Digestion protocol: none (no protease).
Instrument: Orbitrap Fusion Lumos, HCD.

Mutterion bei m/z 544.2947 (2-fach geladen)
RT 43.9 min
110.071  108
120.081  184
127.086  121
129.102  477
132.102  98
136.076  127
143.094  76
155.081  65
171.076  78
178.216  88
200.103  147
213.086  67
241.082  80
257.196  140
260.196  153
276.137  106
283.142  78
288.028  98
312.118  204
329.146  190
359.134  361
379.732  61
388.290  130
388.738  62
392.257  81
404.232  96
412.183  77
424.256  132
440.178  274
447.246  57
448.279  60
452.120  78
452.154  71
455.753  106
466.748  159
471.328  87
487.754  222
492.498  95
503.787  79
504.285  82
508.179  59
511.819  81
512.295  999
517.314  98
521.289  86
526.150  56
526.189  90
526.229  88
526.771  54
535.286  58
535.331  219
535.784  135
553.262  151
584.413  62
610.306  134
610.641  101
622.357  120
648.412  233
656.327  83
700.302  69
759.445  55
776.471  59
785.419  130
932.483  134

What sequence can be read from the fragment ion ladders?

Precursor m/z 544.2947 at 2+ works out to 1086.575 Da neutral mass.

The y ions, taken from the C-terminus, build up from water plus a proton (19.018):
y1 132.102: +113.084 = L/I
y2 260.196: +128.094 = K
y3 388.290: +128.094 = K
y4 535.331: +147.041 = M(+15.99)
y5 648.412: +113.081 = L/I
y6 776.471: +128.059 = Q
Final y -> MH+: 311.11 = a stretch of undetermined residues

The b ladder begins at 1.007 (a proton) and is read from the N-terminus:
b2 241.082: +240.075 = tentatively C + H, order unknown
b3 312.118: +71.036 = A
b4 440.178: +128.060 = Q
b5 553.262: +113.084 = L/I
b6 700.302: +147.040 = M(+15.99)
Gap from the last b ion to MH+ - H2O: 369.27 = a stretch of undetermined residues

From these steps alone: <240.075>AQLM[Oxidation]KKL. L is written for L/I.

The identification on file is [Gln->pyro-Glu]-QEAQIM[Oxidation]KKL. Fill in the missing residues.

Gap 240.075 -> [Gln->pyro-Glu]-QE (240.075)
Peptide mass: 1086.574 Da (calculated).

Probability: 0.99
Peak labels: 132.102 (y1), 260.196 (y2), 388.290 (y3), 535.331 (y4), 648.412 (y5), 776.471 (y6), 388.738 (y6++), 424.256 (y7++), 241.082 (b2), 312.118 (b3), 440.178 (b4), 553.262 (b5), 700.302 (b6), 471.328 (y4-CH4SO), 517.314 (y4-H2O), 584.413 (y5-CH4SO), 759.445 (y6-NH3), 392.257 (y7-CH4SO++), 213.086 (a2), 412.183 (a4), 512.295 (parent-CH4SO++), 535.286 (parent-H2O++), 535.784 (parent-NH3++), 329.146 (EAQ internal), 404.232 (M[Oxidation]KK internal)